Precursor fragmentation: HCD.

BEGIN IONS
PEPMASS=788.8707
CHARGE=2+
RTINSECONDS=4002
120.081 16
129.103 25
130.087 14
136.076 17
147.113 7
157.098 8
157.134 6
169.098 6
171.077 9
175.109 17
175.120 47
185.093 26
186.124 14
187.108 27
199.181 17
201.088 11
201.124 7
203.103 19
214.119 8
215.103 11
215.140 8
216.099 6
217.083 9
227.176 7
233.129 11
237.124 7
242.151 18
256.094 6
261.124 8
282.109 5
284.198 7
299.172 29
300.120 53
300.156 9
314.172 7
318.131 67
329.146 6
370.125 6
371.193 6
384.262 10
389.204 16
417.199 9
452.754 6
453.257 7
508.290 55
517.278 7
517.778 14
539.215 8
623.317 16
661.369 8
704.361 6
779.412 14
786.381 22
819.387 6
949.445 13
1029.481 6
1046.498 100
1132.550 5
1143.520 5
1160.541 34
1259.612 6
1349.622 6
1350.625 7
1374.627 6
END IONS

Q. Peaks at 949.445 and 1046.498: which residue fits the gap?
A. The spacing comes out at 97.053. That corresponds to proline (P), residue mass 97.053.

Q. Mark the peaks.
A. 175.120 [y1 +R]; 508.290 [y4 +SFV]; 623.317 [y5 +D]; 786.381 [y6 +Y]; 949.445 [y7 +Y]; 1046.498 [y8 +P]; 1160.541 [y9 +N]; 1259.612 [y10 +V]; 1374.627 [y11 +D]; 203.103 [b2 +TT]; 318.131 [b3 +D]; 417.199 [b4 +V]; 1029.481 [y8-NH3]; 1143.520 [y9-NH3]; 185.093 [b2-H2O]; 300.120 [b3-H2O]; 175.109 [a2]; 389.204 [a4]; 186.124 [int(VN-CO)]; 187.108 [int(DV-CO)]; 214.119 [int(VN)]; 215.103 [int(DV)]; 217.083 [int(TD)]; 233.129 [int(PY-CO)]; 261.124 [int(PY)]; 329.146 [int(DVN)]; 539.215 [int(PYYD)]; 120.081 [Imm-F]; 136.076 [Imm-Y]

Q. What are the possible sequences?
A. TTDVNPYYDSFVR
ID confidence: confident, 99%

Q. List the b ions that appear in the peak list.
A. b2, b3 and b4.

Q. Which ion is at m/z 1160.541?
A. Peak at m/z 1160.541, assigned y9: the last 9 residues (NPYYDSFVR), charge 1+.

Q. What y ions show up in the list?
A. y1, y4, y5, y6, y7, y8, y9, y10 and y11.

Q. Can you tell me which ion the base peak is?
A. The annotation at m/z 1046.498 is y8, which stands for the last 8 residues (PYYDSFVR), charge 1+.